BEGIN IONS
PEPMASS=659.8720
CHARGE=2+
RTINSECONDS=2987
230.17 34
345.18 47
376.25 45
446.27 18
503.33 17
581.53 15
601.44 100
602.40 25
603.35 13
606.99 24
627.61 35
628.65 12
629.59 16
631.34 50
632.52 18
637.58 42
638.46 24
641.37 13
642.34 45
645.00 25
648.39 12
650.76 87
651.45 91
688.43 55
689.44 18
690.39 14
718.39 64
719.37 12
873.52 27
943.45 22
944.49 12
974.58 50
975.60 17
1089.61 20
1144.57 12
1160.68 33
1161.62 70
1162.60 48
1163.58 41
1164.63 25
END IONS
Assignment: [TMT6plex]-DTGQSPQK[TMT6plex] 99%
Modified residues: a TMT 6/10/11-plex tag on the N-terminus and a TMT 6/10/11-plex tag on K8; Formula: C50[13C]8H97N13[15N]2O19; Share of listed intensity explained: 51%; Bonds covered: 6 of 7; Source protein: Signal-induced proliferation-associated 1-like protein 3 (SIPA1L3, O60292); Residues: 1530-1537; Species: Homo sapiens; Measured neutral mass: 1317.729 Da; Order not fixed by the main ion series: P6-Q7
Annotation:
601.44: y(3)
650.76: prec-H2O(2+)
718.39: b(5)
688.43: y(4)
974.58: y(7)
631.34: b(4)
345.18: b(1)
376.25: y(1)
873.52: y(6)
602.40: y(3) 13C
943.45: b(7)
689.44: y(4) 13C
446.27: b(2)
632.52: b(4) 13C
975.60: y(7) 13C
503.33: b(3)
719.37: b(5) 13C
944.49: b(7) 13C

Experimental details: Organism(s): Homo sapiens. Enzymatic digestion was performed using trypsin. The spectra come from Orbitrap Fusion, and fragmentation was by CID. Fragment tolerance: 0.5 m/z.